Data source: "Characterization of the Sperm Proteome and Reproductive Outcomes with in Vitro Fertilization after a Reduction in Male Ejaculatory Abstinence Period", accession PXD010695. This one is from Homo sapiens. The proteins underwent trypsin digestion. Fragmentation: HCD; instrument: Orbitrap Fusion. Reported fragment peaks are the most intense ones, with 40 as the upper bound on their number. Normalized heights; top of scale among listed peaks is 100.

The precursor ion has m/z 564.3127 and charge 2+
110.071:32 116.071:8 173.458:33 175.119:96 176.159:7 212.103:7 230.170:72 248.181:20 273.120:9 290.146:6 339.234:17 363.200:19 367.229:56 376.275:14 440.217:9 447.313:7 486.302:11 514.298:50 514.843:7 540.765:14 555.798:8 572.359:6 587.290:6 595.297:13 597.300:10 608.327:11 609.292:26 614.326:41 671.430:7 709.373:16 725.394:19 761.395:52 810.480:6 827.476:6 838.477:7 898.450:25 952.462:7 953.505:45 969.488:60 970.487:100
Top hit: (+229.16)-HFPNIDR (fairly high, 95%)
Molecular formula: C48[13C]4H79N14[15N]O13; Explained intensity: 59%; Cleavages seen: 5 of 6; From protein: Cytoplasmic dynein 1 heavy chain 1 (DYNC1H1, Q14204); Residues: 2857-2863; Neutral mass: 1126.611 Da
Assigned peaks:
110.071,immonium H
175.119,y1
212.103,int(PN)
230.170,intact tag
273.120,y2-NH3
290.146,y2
339.234,a1
363.200,b4++
367.229,b1
440.217,int(PNID)
486.302,a2
514.298,b2
555.798,parent-NH3++
597.300,y5-NH3
614.326,y5
725.394,b4
761.395,y6
810.480,a5
838.477,b5
953.505,b6